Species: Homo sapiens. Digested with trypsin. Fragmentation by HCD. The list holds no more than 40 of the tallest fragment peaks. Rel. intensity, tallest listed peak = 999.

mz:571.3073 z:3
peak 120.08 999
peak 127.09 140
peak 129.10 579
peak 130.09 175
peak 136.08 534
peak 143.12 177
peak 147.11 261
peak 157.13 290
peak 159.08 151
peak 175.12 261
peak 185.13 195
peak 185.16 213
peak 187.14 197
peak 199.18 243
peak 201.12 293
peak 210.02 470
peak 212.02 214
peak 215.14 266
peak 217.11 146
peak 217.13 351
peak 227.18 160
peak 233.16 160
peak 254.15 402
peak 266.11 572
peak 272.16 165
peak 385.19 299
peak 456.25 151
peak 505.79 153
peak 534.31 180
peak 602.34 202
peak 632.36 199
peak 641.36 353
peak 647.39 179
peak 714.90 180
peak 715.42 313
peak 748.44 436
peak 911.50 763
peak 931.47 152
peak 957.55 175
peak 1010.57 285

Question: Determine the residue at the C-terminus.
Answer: Lysine, K.

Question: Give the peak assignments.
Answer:
- 147.11: y1 +K
- 534.31: y4 +KQM
- 647.39: y5 +I
- 748.44: y6 +T
- 911.50: y7 +Y
- 456.25: y7++
- 1010.57: y8 +V
- 505.79: y8++
- 641.36: y11++ +GTL
- 714.90: y12++ +F
- 129.10: y1-H2O
- 130.09: y1-NH3
- 632.36: y11-H2O++
- 266.11: b3-H2O
- 159.08: a2
- 187.14: internal TL-CO
- 215.14: internal TL
- 254.15: internal GTL-H2O
- 272.16: internal GTL
- 120.08: Imm-F
- 136.08: Imm-Y

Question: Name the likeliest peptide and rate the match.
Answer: EGPFGTLVYTIKQMK [99%]